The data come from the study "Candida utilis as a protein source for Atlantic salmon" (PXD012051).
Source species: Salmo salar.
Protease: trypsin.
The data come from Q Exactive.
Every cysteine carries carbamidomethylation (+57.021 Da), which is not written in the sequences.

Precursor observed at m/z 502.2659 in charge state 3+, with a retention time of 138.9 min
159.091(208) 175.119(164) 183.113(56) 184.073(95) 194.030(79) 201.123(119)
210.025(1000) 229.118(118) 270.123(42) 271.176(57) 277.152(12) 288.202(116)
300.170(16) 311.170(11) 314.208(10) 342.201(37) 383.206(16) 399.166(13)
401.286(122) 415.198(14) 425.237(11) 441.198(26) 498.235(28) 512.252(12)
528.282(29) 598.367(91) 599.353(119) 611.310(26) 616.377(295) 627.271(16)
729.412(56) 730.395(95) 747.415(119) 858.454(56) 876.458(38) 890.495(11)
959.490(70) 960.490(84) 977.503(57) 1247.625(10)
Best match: LDIWTEMNTLLR
Confidence in the match: 0.99
PTMs: none | Molecular formula: C67H109N17O20S | Theoretical neutral mass: 1503.7755 Da | Precursor error: +0.2 ppm | Matched intensity: 59% | Cleavages seen: 9 of 11 | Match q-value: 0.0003 | Protein: Plasma protease C1 inhibitor isoform X1 (LOC106609962, A0ABM3F5N5) | Position in protein: 517-528 | Species: Salmo salar | Neutral mass: 1503.776 Da
Fragment annotation: y5 616.38; W immonium 159.09; y1 175.12; y3 401.29; a2 201.12; y5-NH3 599.35; y6 747.42; b2 229.12; y2 288.20; y6-NH3 730.40; y5-H2O 598.37; y8-H2O 13C 960.49; y8-H2O 959.49; y2-NH3 271.18; y8 977.50; y6-H2O 729.41; y7-H2O 858.45; y7 876.46; b3 342.20; b4 528.28; int. IW 300.17; int. DIW 415.20; a3 314.21